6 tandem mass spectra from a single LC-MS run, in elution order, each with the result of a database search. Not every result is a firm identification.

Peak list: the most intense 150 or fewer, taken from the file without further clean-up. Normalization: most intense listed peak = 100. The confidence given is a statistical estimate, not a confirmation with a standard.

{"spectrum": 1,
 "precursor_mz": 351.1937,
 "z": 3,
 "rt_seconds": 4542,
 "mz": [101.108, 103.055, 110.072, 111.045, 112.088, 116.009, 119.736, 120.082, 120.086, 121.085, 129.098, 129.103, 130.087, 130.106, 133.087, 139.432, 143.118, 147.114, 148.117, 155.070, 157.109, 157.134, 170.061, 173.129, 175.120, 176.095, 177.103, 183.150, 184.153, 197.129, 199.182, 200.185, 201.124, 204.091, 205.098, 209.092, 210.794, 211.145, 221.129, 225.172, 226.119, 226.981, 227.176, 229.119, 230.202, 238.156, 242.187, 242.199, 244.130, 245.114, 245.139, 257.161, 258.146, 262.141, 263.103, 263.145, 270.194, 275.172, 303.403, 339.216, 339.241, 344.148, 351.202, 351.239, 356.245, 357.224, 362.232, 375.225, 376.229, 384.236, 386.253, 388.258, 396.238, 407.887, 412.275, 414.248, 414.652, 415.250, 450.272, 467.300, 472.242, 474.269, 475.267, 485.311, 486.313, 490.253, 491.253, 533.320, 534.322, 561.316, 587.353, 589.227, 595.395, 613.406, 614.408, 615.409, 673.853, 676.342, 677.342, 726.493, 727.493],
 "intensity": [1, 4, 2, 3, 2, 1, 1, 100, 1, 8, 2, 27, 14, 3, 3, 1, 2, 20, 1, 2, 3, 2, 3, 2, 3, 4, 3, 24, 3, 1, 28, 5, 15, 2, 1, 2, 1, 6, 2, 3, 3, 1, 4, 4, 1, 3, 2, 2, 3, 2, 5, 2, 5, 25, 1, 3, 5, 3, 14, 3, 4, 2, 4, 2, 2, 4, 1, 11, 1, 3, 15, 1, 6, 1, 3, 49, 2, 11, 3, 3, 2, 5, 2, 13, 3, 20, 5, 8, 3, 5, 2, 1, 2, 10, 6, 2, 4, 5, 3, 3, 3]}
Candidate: RLSGFDIDK with an M+1 precursor
Assignment confidence: 0.99
Other possibilities: n/a
Ion assignments: [(147.114, "y1"), (262.141, "y2"), (375.225, "y3"), (490.253, "y4"), (270.194, "b2"), (357.224, "b3"), (414.248, "b4"), (561.316, "b5"), (676.342, "b6"), (129.103, "y1-H2O"), (130.087, "y1-NH3"), (244.130, "y2-H2O"), (245.114, "y2-NH3"), (472.242, "y4-H2O"), (339.216, "b3-H2O"), (396.238, "b4-H2O"), (242.199, "a2"), (386.253, "a4"), (533.320, "a5"), (173.129, "internal-LS-CO"), (177.103, "internal-GF-CO"), (201.124, "internal-LS"), (205.098, "internal-GF"), (229.119, "internal-DI"), (258.146, "internal-LSG"), (263.103, "internal-FD"), (344.148, "internal-DID"), (101.108, "K immonium"), (112.088, "R-NH3 immonium"), (120.082, "F immonium"), (121.085, "F immonium+i"), (130.106, "y1-H2O+i"), (148.117, "y1+i"), (263.145, "y2+i"), (376.229, "y3+i"), (415.250, "b4+i"), (491.253, "y4+i"), (534.322, "a5+i"), (677.342, "b6+i")]

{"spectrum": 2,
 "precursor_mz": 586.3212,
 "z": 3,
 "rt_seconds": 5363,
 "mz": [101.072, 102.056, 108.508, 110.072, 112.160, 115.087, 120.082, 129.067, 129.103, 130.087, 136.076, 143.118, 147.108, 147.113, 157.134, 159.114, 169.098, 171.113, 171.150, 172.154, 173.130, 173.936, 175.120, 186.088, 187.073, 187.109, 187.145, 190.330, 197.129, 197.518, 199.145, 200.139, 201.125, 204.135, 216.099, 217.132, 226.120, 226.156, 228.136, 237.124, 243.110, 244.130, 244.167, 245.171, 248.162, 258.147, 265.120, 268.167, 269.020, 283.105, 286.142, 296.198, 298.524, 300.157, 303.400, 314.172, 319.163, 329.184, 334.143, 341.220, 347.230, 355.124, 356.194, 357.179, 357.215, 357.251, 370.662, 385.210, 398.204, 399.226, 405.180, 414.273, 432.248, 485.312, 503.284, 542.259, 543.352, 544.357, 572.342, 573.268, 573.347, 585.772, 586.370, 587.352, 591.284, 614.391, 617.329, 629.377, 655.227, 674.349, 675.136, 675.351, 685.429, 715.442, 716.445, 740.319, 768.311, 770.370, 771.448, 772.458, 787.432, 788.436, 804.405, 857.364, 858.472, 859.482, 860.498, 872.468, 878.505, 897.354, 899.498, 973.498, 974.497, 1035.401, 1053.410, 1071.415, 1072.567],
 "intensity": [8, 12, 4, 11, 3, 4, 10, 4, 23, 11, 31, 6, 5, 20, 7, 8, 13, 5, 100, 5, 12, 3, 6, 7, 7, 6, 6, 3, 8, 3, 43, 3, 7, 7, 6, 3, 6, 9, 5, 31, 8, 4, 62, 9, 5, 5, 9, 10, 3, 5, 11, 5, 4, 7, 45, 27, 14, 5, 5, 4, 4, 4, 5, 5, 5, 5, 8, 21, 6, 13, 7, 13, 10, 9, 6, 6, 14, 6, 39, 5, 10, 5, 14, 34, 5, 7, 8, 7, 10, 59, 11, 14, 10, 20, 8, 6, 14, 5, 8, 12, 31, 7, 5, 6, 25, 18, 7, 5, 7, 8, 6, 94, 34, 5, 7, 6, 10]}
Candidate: TYSAPAVSTYTAPVVTK with an M+1 precursor
Assignment confidence: 0.90
Other possibilities: n/a
Ion assignments: [(147.113, "y1"), (248.162, "y2"), (347.230, "y3"), (543.352, "y5"), (614.391, "y6"), (715.442, "y7"), (878.505, "y8"), (265.120, "b2"), (591.284, "b6"), (129.103, "y1-H2O"), (130.087, "y1-NH3"), (860.498, "y8-H2O"), (334.143, "b3-H2O"), (405.180, "b4-H2O"), (573.268, "b6-H2O"), (237.124, "a2"), (136.076, "Y immonium"), (544.357, "y5+i"), (716.445, "y7+i")]

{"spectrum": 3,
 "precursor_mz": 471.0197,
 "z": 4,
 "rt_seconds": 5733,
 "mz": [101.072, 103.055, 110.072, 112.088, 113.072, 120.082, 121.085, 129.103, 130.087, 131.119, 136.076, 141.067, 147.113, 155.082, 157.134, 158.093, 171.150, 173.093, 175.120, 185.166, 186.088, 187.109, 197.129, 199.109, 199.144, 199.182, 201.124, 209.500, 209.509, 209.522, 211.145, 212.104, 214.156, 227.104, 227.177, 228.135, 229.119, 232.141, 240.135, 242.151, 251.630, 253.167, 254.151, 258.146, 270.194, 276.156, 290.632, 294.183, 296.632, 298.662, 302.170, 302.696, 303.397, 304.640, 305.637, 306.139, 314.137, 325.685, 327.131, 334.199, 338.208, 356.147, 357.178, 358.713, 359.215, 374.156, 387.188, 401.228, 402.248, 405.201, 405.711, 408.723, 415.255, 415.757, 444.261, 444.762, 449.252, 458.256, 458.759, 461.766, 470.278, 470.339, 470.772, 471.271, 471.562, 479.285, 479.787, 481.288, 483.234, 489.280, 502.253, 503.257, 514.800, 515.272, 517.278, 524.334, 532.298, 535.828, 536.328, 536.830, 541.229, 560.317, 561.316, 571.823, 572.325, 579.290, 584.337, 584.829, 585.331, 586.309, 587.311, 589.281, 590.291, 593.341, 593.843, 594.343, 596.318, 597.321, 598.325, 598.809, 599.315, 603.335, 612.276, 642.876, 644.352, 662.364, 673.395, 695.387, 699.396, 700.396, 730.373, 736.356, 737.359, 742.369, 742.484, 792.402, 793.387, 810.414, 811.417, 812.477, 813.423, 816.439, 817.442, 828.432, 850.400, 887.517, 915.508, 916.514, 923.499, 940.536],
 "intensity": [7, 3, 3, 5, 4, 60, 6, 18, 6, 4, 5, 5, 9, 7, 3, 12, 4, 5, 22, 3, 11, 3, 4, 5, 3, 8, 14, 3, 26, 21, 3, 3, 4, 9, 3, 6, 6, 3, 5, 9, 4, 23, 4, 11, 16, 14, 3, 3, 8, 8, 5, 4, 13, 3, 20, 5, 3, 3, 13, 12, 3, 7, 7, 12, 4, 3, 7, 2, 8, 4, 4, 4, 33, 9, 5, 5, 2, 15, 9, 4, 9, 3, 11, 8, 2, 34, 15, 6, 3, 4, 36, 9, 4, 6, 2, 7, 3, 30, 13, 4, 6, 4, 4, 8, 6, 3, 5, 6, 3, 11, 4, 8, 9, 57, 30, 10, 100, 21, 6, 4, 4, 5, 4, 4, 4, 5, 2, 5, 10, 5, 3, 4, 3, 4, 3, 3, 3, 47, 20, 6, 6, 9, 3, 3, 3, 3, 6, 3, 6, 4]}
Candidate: LRPNDVDIQLLANSRR with an M+1 precursor
Assignment confidence: 0.99
Other possibilities: n/a
Ion assignments: [(175.120, "y1"), (532.298, "y4"), (603.335, "y5"), (302.170, "y5^2"), (358.713, "y6^2"), (415.255, "y7^2"), (479.285, "y8^2"), (535.828, "y9^2"), (593.341, "y10^2"), (642.876, "y11^2"), (270.194, "b2"), (481.288, "b4"), (596.318, "b5"), (298.662, "b5^2"), (695.387, "b6"), (810.414, "b7"), (405.711, "b7^2"), (923.499, "b8"), (158.093, "y1-NH3"), (401.228, "y3-NH3"), (515.272, "y4-NH3"), (586.309, "y5-NH3"), (699.396, "y6-NH3"), (812.477, "y7-NH3"), (940.536, "y8-NH3"), (584.337, "y10-H2O^2"), (584.829, "y10-NH3^2"), (253.167, "b2-NH3"), (232.141, "b4-H2O^2"), (579.290, "b5-NH3"), (792.402, "b7-H2O"), (793.387, "b7-NH3"), (517.278, "b9-H2O^2"), (470.772, "precursor^4"), (186.088, "internal-AN"), (199.182, "internal-LL-CO"), (201.124, "internal-DI-CO"), (212.104, "internal-PN"), (214.156, "internal-IQ-CO"), (227.177, "internal-LL"), (229.119, "internal-DI"), (242.151, "internal-IQ"), (327.131, "internal-PND"), (357.178, "internal-DIQ"), (483.234, "internal-RPND"), (541.229, "internal-PNDVD"), (101.072, "Q immonium"), (112.088, "R-NH3 immonium"), (359.215, "y6^2+i"), (415.757, "y7^2+i"), (479.787, "y8^2+i"), (536.328, "y9^2+i"), (536.830, "y9^2+2i"), (585.331, "y10-NH3^2+i"), (587.311, "y5-NH3+i"), (593.843, "y10^2+i"), (594.343, "y10^2+2i"), (597.321, "b5+i"), (598.325, "b5+2i"), (700.396, "y6-NH3+i"), (811.417, "b7+i")]

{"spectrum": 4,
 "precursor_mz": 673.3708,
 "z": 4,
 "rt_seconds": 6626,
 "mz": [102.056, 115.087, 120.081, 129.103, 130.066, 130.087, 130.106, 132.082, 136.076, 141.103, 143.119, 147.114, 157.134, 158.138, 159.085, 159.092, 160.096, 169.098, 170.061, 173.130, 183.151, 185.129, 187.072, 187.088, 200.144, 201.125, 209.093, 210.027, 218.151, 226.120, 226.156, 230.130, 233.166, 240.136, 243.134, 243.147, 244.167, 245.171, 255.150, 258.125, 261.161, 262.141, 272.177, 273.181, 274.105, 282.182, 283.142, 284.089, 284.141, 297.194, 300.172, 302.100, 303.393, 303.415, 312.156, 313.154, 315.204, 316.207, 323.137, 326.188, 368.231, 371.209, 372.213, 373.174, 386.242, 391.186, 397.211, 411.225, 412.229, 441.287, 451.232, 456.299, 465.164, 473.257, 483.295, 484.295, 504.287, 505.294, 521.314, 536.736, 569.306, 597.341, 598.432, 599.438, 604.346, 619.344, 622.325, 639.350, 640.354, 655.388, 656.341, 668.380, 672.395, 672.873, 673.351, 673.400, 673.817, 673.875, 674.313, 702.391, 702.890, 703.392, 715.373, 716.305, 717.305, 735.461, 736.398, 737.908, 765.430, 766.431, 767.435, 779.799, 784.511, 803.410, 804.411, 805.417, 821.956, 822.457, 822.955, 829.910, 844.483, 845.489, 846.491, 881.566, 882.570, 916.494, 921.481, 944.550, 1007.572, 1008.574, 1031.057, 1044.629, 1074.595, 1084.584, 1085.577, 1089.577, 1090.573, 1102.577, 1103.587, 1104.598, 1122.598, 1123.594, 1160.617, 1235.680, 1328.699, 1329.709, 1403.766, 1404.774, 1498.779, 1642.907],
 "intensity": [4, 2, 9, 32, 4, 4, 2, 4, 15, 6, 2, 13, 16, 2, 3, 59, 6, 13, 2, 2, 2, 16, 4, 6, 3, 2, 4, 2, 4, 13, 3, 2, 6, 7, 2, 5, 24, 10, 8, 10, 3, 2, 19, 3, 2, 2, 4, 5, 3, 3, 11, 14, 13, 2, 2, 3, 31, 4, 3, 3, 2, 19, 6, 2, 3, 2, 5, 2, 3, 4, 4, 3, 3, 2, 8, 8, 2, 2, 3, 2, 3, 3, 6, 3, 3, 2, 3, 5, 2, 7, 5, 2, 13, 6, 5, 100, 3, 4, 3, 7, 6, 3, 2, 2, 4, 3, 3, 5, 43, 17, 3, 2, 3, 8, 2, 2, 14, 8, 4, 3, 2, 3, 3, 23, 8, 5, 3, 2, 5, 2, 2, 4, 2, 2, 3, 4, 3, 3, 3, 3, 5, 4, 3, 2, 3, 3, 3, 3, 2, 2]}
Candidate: LAWLFSSNKPAAPALDNKPANPAPAK with an M+1 precursor
Assignment confidence: 0.98
Other possibilities: n/a
Ion assignments: [(147.114, "y1"), (218.151, "y2"), (315.204, "y3"), (386.242, "y4"), (483.295, "y5"), (597.341, "y6"), (668.380, "y7"), (765.430, "y8"), (1007.572, "y10"), (504.287, "y10^2"), (1122.598, "y11"), (1235.680, "y12"), (1403.766, "y14"), (702.391, "y14^2"), (737.908, "y15^2"), (1642.907, "y17"), (821.956, "y17^2"), (1103.587, "y22^2"), (185.129, "b2"), (371.209, "b3"), (736.398, "b21^3"), (129.103, "y1-H2O"), (130.087, "y1-NH3"), (201.125, "y2-NH3"), (297.194, "y3-H2O"), (368.231, "y4-H2O"), (157.134, "a2"), (141.103, "internal-PA-CO"), (169.098, "internal-PA"), (226.156, "internal-KP"), (230.130, "internal-AW-CO"), (233.166, "internal-LF-CO"), (240.136, "internal-PAA"), (243.147, "internal-NK"), (258.125, "internal-AW"), (261.161, "internal-LF"), (272.177, "internal-WL-CO"), (282.182, "internal-PAL"), (283.142, "internal-PAN"), (300.172, "internal-WL"), (397.211, "internal-PALD"), (451.232, "internal-PANPA"), (521.314, "internal-PAAPAL"), (639.350, "internal-PALDNK"), (120.081, "F immonium"), (159.092, "W immonium"), (130.106, "y1-H2O+i"), (158.138, "a2+i"), (160.096, "W immonium+i"), (273.181, "internal-WL-CO+i"), (316.207, "y3+i"), (372.213, "b3+i"), (640.354, "internal-PALDNK+i"), (702.890, "y14^2+i"), (703.392, "y14^2+2i"), (766.431, "y8+i"), (767.435, "y8+2i"), (822.457, "y17^2+i"), (822.955, "y17^2+2i"), (1008.574, "y10+i"), (1123.594, "y11+i"), (1404.774, "y14+i")]

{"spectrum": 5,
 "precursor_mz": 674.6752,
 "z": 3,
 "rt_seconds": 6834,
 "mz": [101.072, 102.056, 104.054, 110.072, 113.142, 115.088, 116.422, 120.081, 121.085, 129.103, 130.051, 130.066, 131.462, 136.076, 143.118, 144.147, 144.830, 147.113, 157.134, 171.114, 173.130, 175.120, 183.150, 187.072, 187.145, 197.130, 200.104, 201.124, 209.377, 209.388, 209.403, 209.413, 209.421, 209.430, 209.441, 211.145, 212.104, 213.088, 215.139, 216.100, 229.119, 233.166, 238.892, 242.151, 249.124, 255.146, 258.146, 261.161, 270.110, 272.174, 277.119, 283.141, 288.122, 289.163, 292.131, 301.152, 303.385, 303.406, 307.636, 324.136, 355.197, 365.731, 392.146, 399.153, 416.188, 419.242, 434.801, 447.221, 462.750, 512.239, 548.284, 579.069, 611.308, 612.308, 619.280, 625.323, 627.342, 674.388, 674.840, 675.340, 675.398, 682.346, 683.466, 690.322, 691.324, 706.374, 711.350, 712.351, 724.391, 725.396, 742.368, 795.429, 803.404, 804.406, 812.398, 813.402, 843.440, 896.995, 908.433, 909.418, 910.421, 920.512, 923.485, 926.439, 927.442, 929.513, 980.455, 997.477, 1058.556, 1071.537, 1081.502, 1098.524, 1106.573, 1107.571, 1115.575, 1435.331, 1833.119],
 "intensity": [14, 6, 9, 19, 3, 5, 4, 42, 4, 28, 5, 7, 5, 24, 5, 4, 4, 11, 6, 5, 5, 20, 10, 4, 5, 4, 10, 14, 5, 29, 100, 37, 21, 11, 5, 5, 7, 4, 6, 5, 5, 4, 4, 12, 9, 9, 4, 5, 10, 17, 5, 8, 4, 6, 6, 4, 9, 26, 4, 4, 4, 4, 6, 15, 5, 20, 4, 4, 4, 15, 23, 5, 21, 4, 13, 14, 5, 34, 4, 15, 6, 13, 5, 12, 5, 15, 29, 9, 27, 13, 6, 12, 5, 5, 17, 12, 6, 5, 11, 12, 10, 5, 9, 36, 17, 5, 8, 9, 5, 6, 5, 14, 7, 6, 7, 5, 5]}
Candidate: IPGDELVAQTANTYEFPR with an M+1 precursor
Assignment confidence: 0.99
Other possibilities: n/a
Ion assignments: [(175.120, "y1"), (272.174, "y2"), (419.242, "y3"), (548.284, "y4"), (711.350, "y5"), (812.398, "y6"), (926.439, "y7"), (997.477, "y8"), (1098.524, "y9"), (211.145, "b2"), (512.239, "b5"), (625.323, "b6"), (724.391, "b7"), (795.429, "b8"), (923.485, "b9"), (255.146, "y2-NH3"), (908.433, "y7-H2O"), (909.418, "y7-NH3"), (980.455, "y8-NH3"), (1081.502, "y9-NH3"), (706.374, "b7-H2O"), (183.150, "a2"), (270.110, "internal-PGD"), (283.141, "internal-AQT-H2O"), (301.152, "internal-AQT"), (399.153, "internal-PGDE"), (611.308, "internal-PGDELV"), (101.072, "Q immonium"), (102.056, "E immonium"), (120.081, "F immonium"), (136.076, "Y immonium"), (121.085, "F immonium+i"), (612.308, "internal-PGDELV+i"), (712.351, "y5+i"), (725.396, "b7+i"), (813.402, "y6+i"), (910.421, "y7-NH3+i"), (927.442, "y7+i")]

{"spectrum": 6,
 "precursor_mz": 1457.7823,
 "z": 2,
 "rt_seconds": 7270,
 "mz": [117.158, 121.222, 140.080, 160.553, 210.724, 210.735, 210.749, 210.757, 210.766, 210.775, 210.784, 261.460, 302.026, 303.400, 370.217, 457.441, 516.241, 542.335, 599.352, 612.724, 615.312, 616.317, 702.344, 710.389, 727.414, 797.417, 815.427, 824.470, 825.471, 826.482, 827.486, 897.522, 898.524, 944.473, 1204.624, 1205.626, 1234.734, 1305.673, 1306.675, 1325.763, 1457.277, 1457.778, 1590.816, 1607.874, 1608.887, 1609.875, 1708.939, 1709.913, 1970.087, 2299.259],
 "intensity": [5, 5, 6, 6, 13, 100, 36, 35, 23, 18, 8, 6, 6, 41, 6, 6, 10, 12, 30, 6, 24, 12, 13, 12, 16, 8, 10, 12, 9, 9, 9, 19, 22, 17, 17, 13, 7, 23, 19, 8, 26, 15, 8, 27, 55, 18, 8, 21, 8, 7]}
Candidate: SQGKDVSIEFLTPADQ[+0.9840]SLVAVQGPQVAK with an M+1 precursor
Assignment confidence: 0.55
Other possibilities: SQGKDVSIEFLTPADQSLVAVQGPQVAK with an M+2 precursor (0.30)
Deamidation and a 13C precursor both add about 1 Da.
Ion assignments, assuming the first: [(542.335, "y5"), (599.352, "y6"), (727.414, "y7"), (826.482, "y8"), (897.522, "y9"), (1325.763, "y13"), (1608.887, "y16"), (1709.913, "y17"), (1970.087, "y19"), (2299.259, "y22"), (516.241, "b5"), (615.312, "b6"), (702.344, "b7"), (815.427, "b8"), (944.473, "b9"), (1204.624, "b11"), (1305.673, "b12"), (710.389, "y7-NH3"), (797.417, "b8-H2O"), (1457.277, "precursor^2"), (616.317, "b6+i"), (827.486, "y8+i"), (898.524, "y9+i"), (1205.626, "b11+i"), (1306.675, "b12+i"), (1457.778, "precursor^2+i")]

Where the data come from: Source species: Drosophila melanogaster. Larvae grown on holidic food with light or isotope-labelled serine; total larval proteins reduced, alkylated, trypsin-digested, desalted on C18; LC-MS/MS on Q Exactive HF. Digested with trypsin. The fragmentation method was HCD.